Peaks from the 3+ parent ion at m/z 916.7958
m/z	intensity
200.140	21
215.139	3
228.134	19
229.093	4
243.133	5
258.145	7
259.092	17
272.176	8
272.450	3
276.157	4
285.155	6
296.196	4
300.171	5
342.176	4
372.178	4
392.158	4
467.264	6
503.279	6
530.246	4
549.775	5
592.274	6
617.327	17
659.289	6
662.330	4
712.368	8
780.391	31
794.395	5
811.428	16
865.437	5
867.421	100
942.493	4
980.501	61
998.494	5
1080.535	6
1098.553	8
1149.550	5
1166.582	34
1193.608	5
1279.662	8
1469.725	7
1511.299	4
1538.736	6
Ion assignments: 200.14: a2, 215.14: int. TL, 228.13: b2, 229.09: int. NN, 243.13: int. LE, 258.15: y2-H2O, 259.09: int. EE, 272.18: int. LW-CO, 276.16: y2, 285.16: int. LNG, 300.17: int. LW, 342.18: b3, 372.18: int. LEE, 392.16: int. YNN, 503.28: y4, 617.33: y5, 712.37: b7, 780.39: y6, 794.40: b8-NH3, 811.43: b8, 865.44: b9-NH3, 867.42: y7, 980.50: y8, 1080.54: b11-H2O, 1098.55: b11, 1149.55: y9-NH3, 1166.58: y9, 1193.61: b12-H2O, 1279.66: y10, 1469.73: b14
ID: NLNGLEAVADTLEELWISYNNIEK [confident]
Chemical formula: C122H190N30O42
Monoisotopic mass: 2747.3654 Da
Precursor error: +0.1 ppm
Share of listed intensity explained: 88%
Bonds covered: 13 of 23
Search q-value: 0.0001
From protein: Dynein axonemal light chain 1 (NEMVEDRAFT_v1g199963, A7RP35)
Residues: 84-107

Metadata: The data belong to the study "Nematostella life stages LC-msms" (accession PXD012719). In terms of species, the sample is from Nematostella vectensis. The proteins were cleaved with trypsin. Spectra were acquired by HCD fragmentation; the instrument was Q Exactive.